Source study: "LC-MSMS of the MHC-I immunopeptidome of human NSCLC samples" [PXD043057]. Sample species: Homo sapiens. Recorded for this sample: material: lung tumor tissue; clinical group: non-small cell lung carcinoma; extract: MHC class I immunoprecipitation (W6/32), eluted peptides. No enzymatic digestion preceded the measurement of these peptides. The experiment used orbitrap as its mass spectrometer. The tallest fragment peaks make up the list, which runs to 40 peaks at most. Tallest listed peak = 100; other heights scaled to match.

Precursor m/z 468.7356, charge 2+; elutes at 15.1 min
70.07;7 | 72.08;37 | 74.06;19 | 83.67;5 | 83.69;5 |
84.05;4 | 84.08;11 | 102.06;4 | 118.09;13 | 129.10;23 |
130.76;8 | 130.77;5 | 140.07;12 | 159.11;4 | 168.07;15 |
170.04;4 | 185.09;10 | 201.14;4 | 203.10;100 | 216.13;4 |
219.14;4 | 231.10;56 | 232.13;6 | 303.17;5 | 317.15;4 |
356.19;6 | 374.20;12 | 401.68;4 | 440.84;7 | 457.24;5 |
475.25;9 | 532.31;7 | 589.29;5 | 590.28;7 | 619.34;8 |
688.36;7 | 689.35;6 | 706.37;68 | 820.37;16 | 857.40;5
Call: TESSKATNV, probability 99%
Elemental formula: C37H65N11O17
Theoretical neutral mass: 935.4560 Da
Error: +0.7 ppm
From protein: SWI/SNF-related matrix-associated actin-dependent regulator of chromatin subfamily A member 5 (SMARCA5, O60264)
Residues: 156-164
Protein's organism: Homo sapiens
Residues whose order the peaks leave open: T1-E2, K5-T7
Ions assigned: 72.08 Imm-V; 74.06 a1; 84.05 Imm-E-H2O; 84.08 Imm-K-NH3; 102.06 Imm-E; 118.09 y1; 203.10 a2; 216.13 SK internal; 231.10 b2; 232.13 y2; 303.17 SSK internal; 374.20 SSKA internal; 401.68 b8-NH3++; 532.31 y5; 619.34 y6; 688.36 y7-H2O; 689.35 y7-NH3; 706.37 y7